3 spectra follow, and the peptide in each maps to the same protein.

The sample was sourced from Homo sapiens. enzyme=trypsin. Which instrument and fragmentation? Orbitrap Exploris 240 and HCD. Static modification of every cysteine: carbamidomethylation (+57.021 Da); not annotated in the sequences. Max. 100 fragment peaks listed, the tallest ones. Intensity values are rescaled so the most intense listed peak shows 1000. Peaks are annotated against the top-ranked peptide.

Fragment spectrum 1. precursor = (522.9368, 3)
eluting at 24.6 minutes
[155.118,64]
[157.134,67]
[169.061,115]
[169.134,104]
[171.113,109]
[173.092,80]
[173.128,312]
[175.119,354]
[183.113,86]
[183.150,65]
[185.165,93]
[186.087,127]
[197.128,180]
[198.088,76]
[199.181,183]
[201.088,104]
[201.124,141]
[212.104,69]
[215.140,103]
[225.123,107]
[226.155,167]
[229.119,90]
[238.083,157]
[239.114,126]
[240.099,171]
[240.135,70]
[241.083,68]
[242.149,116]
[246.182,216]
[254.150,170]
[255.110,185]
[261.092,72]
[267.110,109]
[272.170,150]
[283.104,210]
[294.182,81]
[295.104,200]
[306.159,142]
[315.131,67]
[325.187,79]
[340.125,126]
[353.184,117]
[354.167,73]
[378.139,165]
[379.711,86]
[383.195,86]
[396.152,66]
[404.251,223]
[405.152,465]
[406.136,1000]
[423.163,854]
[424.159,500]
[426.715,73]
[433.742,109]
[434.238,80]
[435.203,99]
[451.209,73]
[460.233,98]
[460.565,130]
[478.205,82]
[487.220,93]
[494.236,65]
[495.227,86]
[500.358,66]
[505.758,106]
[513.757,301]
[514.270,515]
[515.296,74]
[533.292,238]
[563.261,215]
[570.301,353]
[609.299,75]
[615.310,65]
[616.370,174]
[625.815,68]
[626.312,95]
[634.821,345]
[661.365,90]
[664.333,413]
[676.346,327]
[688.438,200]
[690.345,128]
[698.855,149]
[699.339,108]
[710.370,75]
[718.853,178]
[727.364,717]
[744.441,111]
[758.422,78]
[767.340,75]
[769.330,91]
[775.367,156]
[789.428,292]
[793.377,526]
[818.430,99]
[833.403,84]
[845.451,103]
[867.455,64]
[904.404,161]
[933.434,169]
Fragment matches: [(175.119, "y1 +R"), (272.170, "y2 +P"), (433.742, "y7^2"), (513.757, "y8^2 +C"), (570.301, "y9^2 +L"), (634.821, "y10^2 +E"), (698.855, "y11^2 +Q"), (727.364, "y12^2 +G"), (171.113, "b2 +LG"), (625.815, "y10-H2O^2"), (626.312, "y10-NH3^2"), (690.345, "y11-NH3^2"), (718.853, "y12-NH3^2")]
Potential peptides:
* LGQELCGMLHRPR (0.99)

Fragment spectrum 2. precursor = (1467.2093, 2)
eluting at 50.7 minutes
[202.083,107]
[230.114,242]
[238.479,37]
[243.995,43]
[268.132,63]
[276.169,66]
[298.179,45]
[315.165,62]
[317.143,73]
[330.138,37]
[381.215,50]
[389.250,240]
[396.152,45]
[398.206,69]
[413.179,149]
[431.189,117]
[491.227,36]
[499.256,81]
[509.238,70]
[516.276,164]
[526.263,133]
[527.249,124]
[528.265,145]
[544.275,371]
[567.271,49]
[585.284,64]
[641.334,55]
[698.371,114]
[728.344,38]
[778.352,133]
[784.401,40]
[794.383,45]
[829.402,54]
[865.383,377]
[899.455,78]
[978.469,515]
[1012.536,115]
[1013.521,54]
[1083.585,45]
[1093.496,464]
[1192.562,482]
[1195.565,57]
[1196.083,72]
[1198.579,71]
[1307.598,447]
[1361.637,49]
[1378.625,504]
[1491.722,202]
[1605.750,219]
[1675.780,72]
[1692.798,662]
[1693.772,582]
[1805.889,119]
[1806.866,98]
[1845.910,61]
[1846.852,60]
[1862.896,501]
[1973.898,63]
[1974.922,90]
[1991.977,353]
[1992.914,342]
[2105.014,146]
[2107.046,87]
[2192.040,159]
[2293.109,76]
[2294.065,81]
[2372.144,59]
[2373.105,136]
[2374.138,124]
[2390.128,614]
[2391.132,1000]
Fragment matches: [(276.169, "y2 +TR"), (389.250, "y3 +L"), (778.352, "y6 +CND"), (865.383, "y7 +S"), (978.469, "y8 +L"), (1093.496, "y9 +D"), (1192.562, "y10 +V"), (1307.598, "y11 +D"), (1378.625, "y12 +A"), (1491.722, "y13 +L"), (1605.750, "y14 +N"), (1692.798, "y15 +S"), (1805.889, "y16 +L"), (1862.896, "y17 +G"), (2105.014, "y19 +LE"), (2192.040, "y20 +S"), (2293.109, "y21 +T"), (2390.128, "y22 +P"), (1195.565, "y22^2"), (230.114, "b2 +TQ"), (317.143, "b3 +S"), (431.189, "b4 +N"), (544.275, "b5 +L"), (641.334, "b6 +P"), (829.402, "b8 +TS"), (794.383, "y14-H2O^2"), (1675.780, "y15-NH3"), (1973.898, "y18-H2O"), (1974.922, "y18-NH3"), (2372.144, "y22-H2O"), (2373.105, "y22-NH3"), (413.179, "b4-H2O"), (526.263, "b5-H2O"), (527.249, "b5-NH3"), (516.276, "a5"), (202.083, "internal SN"), (315.165, "internal SNL"), (528.265, "internal PTSLE"), (585.284, "internal PTSLEG"), (2391.132, "y22 13C")]
Potential peptides:
* TQSNLPTSLEGLSNLADVDLSCNDLTR (0.99)

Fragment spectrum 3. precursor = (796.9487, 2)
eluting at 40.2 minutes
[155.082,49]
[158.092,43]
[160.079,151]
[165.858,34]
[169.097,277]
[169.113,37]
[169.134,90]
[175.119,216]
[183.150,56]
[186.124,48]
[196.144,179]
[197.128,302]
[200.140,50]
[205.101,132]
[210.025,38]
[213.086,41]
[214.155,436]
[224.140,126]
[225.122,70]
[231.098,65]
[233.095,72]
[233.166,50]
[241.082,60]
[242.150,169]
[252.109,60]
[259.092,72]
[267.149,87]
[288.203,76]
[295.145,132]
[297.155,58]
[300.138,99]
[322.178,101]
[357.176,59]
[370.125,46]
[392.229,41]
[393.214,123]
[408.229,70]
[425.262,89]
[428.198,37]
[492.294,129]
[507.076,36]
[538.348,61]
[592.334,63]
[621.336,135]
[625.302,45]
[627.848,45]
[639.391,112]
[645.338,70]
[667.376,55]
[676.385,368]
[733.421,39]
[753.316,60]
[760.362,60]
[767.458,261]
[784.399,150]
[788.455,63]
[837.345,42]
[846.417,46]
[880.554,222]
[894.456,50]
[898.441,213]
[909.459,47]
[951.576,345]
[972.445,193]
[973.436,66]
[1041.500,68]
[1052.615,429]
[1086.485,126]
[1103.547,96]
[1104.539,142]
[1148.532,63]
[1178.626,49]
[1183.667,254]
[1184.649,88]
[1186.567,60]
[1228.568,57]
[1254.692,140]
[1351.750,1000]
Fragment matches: [(175.119, "y1 +R"), (288.203, "y2 +L"), (425.262, "y3 +H"), (538.348, "y4 +L"), (639.391, "y5 +T"), (767.458, "y6 +Q"), (880.554, "y7 +L"), (951.576, "y8 +A"), (1052.615, "y9 +T"), (1183.667, "y10 +M"), (592.334, "y10^2"), (1254.692, "y11 +A"), (627.848, "y11^2"), (1351.750, "y12 +P"), (676.385, "y12^2"), (242.150, "b2 +QL"), (158.092, "y1-NH3"), (408.229, "y3-NH3"), (667.376, "y12-H2O^2"), (224.140, "b2-H2O"), (225.122, "b2-NH3"), (322.178, "b3-NH3"), (392.229, "b4-H2O"), (393.214, "b4-NH3"), (625.302, "b6-NH3"), (214.155, "a2"), (169.097, "internal PA"), (205.101, "internal MT-CO"), (233.095, "internal MT"), (300.138, "internal PAM")]
Potential peptides:
* QLPAMTALQTLHLR (0.99)

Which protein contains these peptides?
Protein flightless-1 homolog (FLII, Q13045).

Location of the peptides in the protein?
QLPAMTALQTLHLR (193-206), TQSNLPTSLEGLSNLADVDLSCNDLTR (211-237), LGQELCGMLHRPR (803-815).

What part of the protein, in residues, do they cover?
54 of the 1269 residues, or 4%.